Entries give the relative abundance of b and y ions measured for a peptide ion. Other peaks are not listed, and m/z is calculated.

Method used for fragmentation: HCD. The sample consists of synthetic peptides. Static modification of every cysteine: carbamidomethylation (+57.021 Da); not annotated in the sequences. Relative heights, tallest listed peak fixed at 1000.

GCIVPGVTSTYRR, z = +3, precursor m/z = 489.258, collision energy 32
1. [175.12, 45] y1
2. [218.06, 247] b2
3. [331.14, 98] b3
4. [331.22, 2] y2
5. [392.21, 10] y6++
6. [430.21, 7] b4
7. [441.74, 13] y7++
8. [470.25, 40] y8++
9. [518.78, 1000] y9++
10. [568.31, 318] y10++
11. [624.86, 224] y11++
12. [682.36, 9] y5
13. [783.41, 20] y6
14. [784.40, 3] b8
15. [882.48, 4] y7
16. [939.50, 18] y8
17. [1036.55, 32] y9

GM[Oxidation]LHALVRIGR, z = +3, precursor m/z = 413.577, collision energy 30
1. [175.12, 95] y1
2. [205.06, 130] b2
3. [232.14, 12] y2
4. [300.70, 11] y5++
5. [318.15, 8] b3
6. [345.22, 37] y3
7. [357.24, 90] y6++
8. [392.76, 523] y7++
9. [461.29, 1000] y8++
10. [517.83, 691] y9++
11. [600.39, 9] y5
12. [713.48, 26] y6
13. [784.52, 30] y7

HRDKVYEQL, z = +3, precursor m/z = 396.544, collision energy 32
1. [132.10, 1000] y1
2. [205.10, 75] b3++
3. [269.15, 284] b4++
4. [294.17, 218] b2
5. [318.68, 409] b5++
6. [400.21, 764] b6++
7. [409.19, 638] b3
8. [464.74, 578] b7++
9. [528.76, 100] b8++
10. [537.29, 436] b4
11. [636.36, 506] b5
12. [799.42, 91] b6
13. [928.46, 75] b7

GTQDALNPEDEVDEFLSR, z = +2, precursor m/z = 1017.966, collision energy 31
1. [159.08, 51] b2
2. [175.12, 131] y1
3. [262.15, 46] y2
4. [287.14, 43] b3
5. [375.24, 48] y3
6. [402.16, 38] b4
7. [473.20, 93] b5
8. [522.30, 86] y4
9. [586.28, 65] b6
10. [651.35, 192] y5
11. [700.33, 53] b7
12. [766.37, 89] y6
13. [865.44, 63] y7
14. [994.48, 143] y8
15. [1109.51, 70] y9
16. [1238.55, 48] y10
17. [1335.61, 1000] y11
18. [1449.65, 299] y12
19. [1562.73, 103] y13
20. [1633.77, 32] y14
21. [1748.80, 26] y15

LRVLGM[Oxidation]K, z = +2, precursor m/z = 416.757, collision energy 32
1. [147.11, 450] y1
2. [270.19, 190] b5++
3. [270.19, 190] b2
4. [294.15, 73] y2
5. [343.70, 15] b6++
6. [351.17, 107] y3
7. [360.22, 19] y6++
8. [369.26, 106] b3
9. [464.25, 34] y4
10. [482.34, 240] b4
11. [539.37, 1000] b5
12. [563.32, 73] y5
13. [686.40, 207] b6
14. [719.42, 6] y6

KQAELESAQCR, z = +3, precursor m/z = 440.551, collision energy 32
1. [175.12, 570] y1
2. [232.11, 121] y3++
3. [257.16, 108] b2
4. [267.63, 74] y4++
5. [328.20, 90] b3
6. [335.15, 352] y2
7. [457.24, 354] b4
8. [463.21, 974] y3
9. [534.25, 494] y4
10. [570.32, 449] b5
11. [621.28, 1000] y5
12. [699.37, 155] b6
13. [750.32, 104] y6
14. [786.40, 129] b7

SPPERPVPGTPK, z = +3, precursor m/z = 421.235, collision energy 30
1. [147.11, 115] y1
2. [185.09, 182] b2
3. [244.17, 459] y2
4. [284.15, 15] b5++
5. [426.26, 32] y8++
6. [490.78, 43] y9++
7. [499.29, 96] y5
8. [539.31, 1000] y10++
9. [587.83, 50] y11++
10. [695.41, 35] y7
11. [763.41, 10] b7

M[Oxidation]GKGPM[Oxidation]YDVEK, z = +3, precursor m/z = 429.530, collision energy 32
1. [147.11, 1000] y1
2. [276.16, 381] y2
3. [375.22, 478] y3
4. [390.18, 79] b4
5. [449.20, 110] y7++
6. [477.72, 122] y8++
7. [490.25, 707] y4
8. [570.27, 238] y10++
9. [653.31, 870] y5
10. [800.35, 107] y6
11. [897.40, 100] y7
12. [954.42, 81] y8

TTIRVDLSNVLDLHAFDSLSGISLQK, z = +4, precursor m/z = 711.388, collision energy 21
1. [147.11, 106] y1
2. [203.10, 38] b2
3. [323.20, 31] y6++
4. [366.72, 439] y7++
5. [388.26, 40] y3
6. [423.26, 67] y8++
7. [475.29, 298] y4
8. [500.77, 180] b9++
9. [550.31, 371] b15+++
10. [550.31, 371] b10++
11. [588.37, 116] y5
12. [606.85, 44] b11++
13. [637.67, 39] b17+++
14. [645.39, 576] y6
15. [666.68, 174] b18+++
16. [686.38, 49] b6
17. [704.38, 83] b19+++
18. [719.72, 138] y20+++
19. [732.43, 1000] y7
20. [758.41, 93] y14++
21. [789.44, 54] b14++
22. [799.47, 63] b7
23. [815.93, 129] y15++
24. [824.95, 48] b15++
25. [872.47, 613] y16++
26. [880.82, 84] y24+++
27. [886.50, 110] b8
28. [922.00, 158] y17++
29. [956.00, 130] b17++
30. [979.02, 84] y18++
31. [999.52, 621] b18++
32. [1000.54, 510] b9
33. [1047.57, 143] y10
34. [1056.06, 197] b19++
35. [1128.09, 143] b21++